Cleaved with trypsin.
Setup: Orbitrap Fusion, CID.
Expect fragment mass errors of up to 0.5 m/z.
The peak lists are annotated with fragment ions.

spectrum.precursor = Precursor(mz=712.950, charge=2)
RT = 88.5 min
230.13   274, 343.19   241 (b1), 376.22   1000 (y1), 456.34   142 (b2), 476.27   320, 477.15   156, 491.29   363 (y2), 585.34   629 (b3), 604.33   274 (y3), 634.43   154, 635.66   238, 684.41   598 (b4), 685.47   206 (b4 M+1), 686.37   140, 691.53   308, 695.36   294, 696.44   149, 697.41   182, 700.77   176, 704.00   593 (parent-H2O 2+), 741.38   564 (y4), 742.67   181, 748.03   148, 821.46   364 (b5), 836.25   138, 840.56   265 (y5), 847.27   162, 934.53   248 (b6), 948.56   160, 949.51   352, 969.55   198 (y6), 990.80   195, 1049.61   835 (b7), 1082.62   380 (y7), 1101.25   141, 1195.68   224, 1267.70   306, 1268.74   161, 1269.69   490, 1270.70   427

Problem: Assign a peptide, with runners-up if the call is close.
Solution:
* (+229.16)-ILEVHIDK(+229.16) (confidence 99%)

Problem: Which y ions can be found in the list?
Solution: y1, y2, y3, y4, y5, y6 and y7.

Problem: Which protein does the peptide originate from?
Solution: DnaJ homolog subfamily A member 1 (DNAJA1, P31689), residues 207 to 214.